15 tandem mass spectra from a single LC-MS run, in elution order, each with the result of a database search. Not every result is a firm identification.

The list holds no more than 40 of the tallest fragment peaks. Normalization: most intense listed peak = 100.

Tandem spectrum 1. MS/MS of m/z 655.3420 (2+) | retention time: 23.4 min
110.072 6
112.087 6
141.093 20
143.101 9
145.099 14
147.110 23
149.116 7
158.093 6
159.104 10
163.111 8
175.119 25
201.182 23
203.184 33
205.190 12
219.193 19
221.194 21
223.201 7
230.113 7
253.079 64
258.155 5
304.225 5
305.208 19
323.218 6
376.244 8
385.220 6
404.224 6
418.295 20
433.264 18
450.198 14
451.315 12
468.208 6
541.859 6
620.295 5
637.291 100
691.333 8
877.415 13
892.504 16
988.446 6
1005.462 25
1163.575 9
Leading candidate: (itraq8)-QWASETQR
ID confidence: fairly high, 85%
Runners-up: -
Peaks accounted for:
112.087  imm(R-NH3)
158.093  y1-NH3
175.119  y1
404.224  y3
433.264  b1
620.295  y5
691.333  y6
877.415  y7

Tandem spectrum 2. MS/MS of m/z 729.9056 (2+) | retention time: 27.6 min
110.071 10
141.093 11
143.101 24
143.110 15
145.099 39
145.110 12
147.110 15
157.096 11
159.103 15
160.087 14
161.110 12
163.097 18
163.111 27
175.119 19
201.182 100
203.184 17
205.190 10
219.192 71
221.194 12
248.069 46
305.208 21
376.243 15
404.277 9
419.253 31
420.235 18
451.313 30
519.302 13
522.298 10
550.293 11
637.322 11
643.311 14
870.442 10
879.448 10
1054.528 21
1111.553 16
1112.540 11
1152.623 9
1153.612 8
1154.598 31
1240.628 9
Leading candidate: (itraq8)-NMSLEEK(itraq8)
ID confidence: medium, 65%
Runners-up: -
Peaks accounted for:
305.208  intact tag
419.253  b1
451.313  y1
522.298  a2
550.293  b2
637.322  b3
879.448  b5

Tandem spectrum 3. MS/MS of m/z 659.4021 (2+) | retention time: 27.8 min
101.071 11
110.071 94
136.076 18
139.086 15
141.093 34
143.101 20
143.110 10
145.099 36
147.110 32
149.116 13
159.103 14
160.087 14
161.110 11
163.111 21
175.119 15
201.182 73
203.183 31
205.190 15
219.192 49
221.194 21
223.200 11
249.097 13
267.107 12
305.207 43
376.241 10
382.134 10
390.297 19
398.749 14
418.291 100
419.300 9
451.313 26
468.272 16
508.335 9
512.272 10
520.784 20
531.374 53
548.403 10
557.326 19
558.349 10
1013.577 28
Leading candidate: unassigned

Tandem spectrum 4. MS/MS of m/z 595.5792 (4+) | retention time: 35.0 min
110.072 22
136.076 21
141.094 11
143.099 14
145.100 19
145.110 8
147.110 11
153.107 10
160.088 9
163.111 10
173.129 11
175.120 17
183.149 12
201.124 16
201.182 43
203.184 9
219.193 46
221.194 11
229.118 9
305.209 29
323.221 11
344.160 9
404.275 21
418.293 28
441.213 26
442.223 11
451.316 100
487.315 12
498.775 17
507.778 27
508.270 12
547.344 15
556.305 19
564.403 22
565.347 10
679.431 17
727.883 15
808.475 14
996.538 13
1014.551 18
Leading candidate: EHK(itraq8)DSLPPYTVEDLK(itraq8)
ID confidence: fairly high, 90%
Runners-up: -
Peaks accounted for:
110.072  imm(H)
136.076  imm(Y)
173.129  int SL-CO
201.124  int SL
229.118  int VE
451.316  y1
498.775  b6-H2O++
507.778  b6++
556.305  b7++
564.403  y2
679.431  y3
727.883  b10-H2O++
808.475  y4
996.538  b6-H2O
1014.551  b6

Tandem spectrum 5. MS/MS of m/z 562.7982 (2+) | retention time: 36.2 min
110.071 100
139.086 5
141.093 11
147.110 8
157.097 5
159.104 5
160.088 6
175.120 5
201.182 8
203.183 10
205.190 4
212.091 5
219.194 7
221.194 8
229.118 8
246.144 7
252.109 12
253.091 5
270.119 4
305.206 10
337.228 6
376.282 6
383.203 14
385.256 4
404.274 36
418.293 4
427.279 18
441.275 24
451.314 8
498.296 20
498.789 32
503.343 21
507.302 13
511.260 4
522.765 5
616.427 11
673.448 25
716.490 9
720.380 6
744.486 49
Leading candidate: (itraq8)-ETGGALAAM
ID confidence: low, 40%
Runners-up: -
Peaks accounted for:
507.302  a2
720.380  b5

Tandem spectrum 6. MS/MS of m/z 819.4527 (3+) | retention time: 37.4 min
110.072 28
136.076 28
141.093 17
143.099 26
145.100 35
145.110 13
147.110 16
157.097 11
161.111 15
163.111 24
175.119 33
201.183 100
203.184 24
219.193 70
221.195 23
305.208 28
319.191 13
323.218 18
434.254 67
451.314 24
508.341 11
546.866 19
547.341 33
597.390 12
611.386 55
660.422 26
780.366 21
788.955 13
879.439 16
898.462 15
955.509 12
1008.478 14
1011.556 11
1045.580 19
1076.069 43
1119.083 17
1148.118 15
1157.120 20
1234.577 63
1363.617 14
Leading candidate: (itraq8)-EILK(itraq8)EPEEVTTMSGQR isolated at M+1
ID confidence: high, 99%
Runners-up: -
Peaks accounted for:
175.119  y1
434.254  b1
546.866  b4++
547.341  b2
611.386  b5++
660.422  b3
780.366  y7
788.955  b8++
879.439  y8
898.462  y13++
1008.478  y9
1011.556  y15++
1234.577  y11
1363.617  y12

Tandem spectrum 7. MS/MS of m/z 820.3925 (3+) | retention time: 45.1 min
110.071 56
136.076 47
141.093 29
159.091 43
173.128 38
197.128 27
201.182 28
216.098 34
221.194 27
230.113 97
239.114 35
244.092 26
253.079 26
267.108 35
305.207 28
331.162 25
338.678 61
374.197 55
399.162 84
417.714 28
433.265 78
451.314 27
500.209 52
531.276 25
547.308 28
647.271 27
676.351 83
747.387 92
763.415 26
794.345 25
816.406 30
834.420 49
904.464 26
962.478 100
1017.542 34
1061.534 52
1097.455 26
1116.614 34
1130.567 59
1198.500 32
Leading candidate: (itraq8)-QNEASQVSITSTDFFTHEN
ID confidence: high, 99%
Runners-up: -
Peaks accounted for:
110.071  imm(H)
216.098  int SQ
239.114  int TH
244.092  y2-H2O
267.108  int HE
399.162  y3
433.265  b1
500.209  y4
547.308  b2
647.271  y5
676.351  b3
747.387  b4
794.345  y6
816.406  b5-H2O
834.420  b5
962.478  b6
1061.534  b7
1097.455  y9
1130.567  b8-H2O
1198.500  y10

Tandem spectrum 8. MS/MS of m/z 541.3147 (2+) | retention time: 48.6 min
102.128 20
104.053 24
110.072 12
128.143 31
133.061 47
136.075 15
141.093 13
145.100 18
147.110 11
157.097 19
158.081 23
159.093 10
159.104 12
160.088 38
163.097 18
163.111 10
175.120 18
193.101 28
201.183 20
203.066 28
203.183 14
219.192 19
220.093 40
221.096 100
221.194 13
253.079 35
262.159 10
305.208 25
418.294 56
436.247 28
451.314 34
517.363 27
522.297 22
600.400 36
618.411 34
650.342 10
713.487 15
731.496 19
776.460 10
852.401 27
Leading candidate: (itraq8)-IVTIMSN
ID confidence: high, 99%
Runners-up: -
Peaks accounted for:
104.053  imm(M)
133.061  y1
203.066  y2-NH3
220.093  y2
418.294  b1
517.363  b2
600.400  b3-H2O
618.411  b3
713.487  b4-H2O
731.496  b4

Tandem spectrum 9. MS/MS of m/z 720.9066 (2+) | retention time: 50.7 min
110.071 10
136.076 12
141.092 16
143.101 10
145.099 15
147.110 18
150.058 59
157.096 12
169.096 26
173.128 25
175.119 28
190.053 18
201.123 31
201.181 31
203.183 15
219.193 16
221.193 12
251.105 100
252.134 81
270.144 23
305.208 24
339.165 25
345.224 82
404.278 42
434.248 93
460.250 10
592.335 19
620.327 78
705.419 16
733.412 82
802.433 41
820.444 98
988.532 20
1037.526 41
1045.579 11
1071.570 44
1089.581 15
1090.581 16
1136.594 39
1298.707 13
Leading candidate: (itraq8)-VSTFLEDGLR
ID confidence: medium, 65%
Runners-up: -
Peaks accounted for:
175.119  y1
345.224  y3
404.278  b1
460.250  y4
1037.526  y9

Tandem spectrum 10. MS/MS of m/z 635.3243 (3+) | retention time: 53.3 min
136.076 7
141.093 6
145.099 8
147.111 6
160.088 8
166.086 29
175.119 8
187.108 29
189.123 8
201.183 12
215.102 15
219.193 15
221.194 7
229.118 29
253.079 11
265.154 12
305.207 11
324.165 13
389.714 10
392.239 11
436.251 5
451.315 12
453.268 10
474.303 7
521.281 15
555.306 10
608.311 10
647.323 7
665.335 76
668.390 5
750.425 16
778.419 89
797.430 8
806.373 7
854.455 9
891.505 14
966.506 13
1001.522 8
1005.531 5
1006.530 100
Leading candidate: (itraq8)-SYIEGFVASQDDVAV
ID confidence: fairly high, 90%
Runners-up: -
Peaks accounted for:
136.076  imm(Y)
189.123  y2
392.239  b1
555.306  b2
668.390  b3
797.430  b4
854.455  b5
1001.522  b6

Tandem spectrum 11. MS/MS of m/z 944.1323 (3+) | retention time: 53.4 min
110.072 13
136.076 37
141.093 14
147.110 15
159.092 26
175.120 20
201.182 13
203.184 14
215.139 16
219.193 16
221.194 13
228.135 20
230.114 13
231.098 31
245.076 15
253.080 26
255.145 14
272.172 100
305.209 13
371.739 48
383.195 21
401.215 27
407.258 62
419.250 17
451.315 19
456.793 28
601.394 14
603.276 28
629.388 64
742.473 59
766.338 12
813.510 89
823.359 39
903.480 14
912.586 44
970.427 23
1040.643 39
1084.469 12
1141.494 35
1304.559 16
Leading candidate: (itraq8)-GGPIIAVQIEN(deam)EYGNFGYSDEPR
ID confidence: medium, 65%
Runners-up: (itraq8)-GGPIIAVQIENEYGNFGYSDEPR isolated at M+1 - very low, 25%
The 1 Da shift has two readings: isotope or deamidation.
Peaks accounted for for the first candidate:
136.076  imm(Y)
175.120  y1
228.135  int VQ
245.076  int EN(deam)
255.145  y2-NH3
272.172  y2
401.215  y3
419.250  b2
601.394  a4
603.276  y5
629.388  b4
742.473  b5
766.338  y6
813.510  b6
823.359  y7
912.586  b7
970.427  y8
1040.643  b8
1084.469  y9
1141.494  y10
1304.559  y11

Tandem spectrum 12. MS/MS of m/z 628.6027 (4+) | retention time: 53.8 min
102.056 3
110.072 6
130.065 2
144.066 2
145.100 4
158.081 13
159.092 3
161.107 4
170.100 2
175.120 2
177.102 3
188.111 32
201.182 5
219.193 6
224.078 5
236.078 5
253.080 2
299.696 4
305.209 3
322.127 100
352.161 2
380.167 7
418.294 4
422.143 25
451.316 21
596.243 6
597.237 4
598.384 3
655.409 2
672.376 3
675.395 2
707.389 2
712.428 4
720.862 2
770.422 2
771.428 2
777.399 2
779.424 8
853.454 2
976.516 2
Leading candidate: no confident match

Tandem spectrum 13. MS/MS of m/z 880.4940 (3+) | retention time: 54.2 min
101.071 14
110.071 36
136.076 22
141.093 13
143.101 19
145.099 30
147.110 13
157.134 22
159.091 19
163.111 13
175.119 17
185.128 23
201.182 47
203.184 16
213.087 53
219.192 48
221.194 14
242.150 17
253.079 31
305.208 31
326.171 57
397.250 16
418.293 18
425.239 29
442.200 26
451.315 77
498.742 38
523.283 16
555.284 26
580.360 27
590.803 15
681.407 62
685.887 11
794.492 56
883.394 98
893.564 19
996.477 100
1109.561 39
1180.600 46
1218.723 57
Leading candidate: (itraq8)-SMC(pam)ADLIALQPDLVITEK(itraq8)
ID confidence: medium, 70%
Runners-up: -
Peaks accounted for:
101.071  imm(Q)
157.134  int IA-CO
185.128  int IA
213.087  int PD
242.150  int LQ
326.171  int PDL
425.239  int PDLV
451.315  y1
523.283  b2
580.360  y2
681.407  y3
794.492  y4
883.394  b5
893.564  y5
996.477  b6
1109.561  b7
1180.600  b8
1218.723  y8

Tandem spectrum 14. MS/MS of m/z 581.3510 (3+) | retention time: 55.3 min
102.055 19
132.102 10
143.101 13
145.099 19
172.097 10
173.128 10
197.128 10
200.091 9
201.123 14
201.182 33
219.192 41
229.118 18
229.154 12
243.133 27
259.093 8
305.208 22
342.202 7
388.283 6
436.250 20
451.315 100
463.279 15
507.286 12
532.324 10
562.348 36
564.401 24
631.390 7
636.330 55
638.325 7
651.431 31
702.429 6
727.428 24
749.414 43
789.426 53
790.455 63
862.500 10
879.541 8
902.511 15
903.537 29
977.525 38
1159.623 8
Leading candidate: (itraq8)-MAELLDLSIK(itraq8) isolated at M+1
ID confidence: high, 99%
Runners-up: -
Peaks accounted for:
102.055  imm(E)
342.202  int LLD
436.250  b1
451.315  y1
507.286  b2
564.401  y2
636.330  b3
651.431  y3
749.414  b4
862.500  b5
879.541  y5
977.525  b6
1159.623  b8-H2O

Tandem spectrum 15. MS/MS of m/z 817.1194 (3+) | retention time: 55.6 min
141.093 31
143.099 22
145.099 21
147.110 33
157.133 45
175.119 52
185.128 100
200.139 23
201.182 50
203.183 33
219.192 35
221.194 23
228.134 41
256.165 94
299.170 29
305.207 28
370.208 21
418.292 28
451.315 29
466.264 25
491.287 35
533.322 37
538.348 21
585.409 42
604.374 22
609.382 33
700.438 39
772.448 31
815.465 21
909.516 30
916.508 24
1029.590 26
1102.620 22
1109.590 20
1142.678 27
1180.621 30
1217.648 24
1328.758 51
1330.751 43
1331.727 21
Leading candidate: IAALNIFADQLVAAEHYASK(itraq8)
ID confidence: fairly high, 90%
Runners-up: -
Peaks accounted for:
157.133  a2
185.128  b2
256.165  b3
299.170  int ALN
370.208  int AALN
451.315  y1
466.264  b5-NH3
538.348  y2
609.382  y3
772.448  y4
909.516  y5
1109.590  y7
1180.621  y8

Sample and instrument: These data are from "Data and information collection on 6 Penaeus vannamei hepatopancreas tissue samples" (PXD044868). Species sampled: Penaeus vannamei. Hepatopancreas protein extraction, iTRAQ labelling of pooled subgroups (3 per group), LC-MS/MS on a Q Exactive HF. Proteolytic enzyme: trypsin. Analysis was carried out on Q Exactive HF.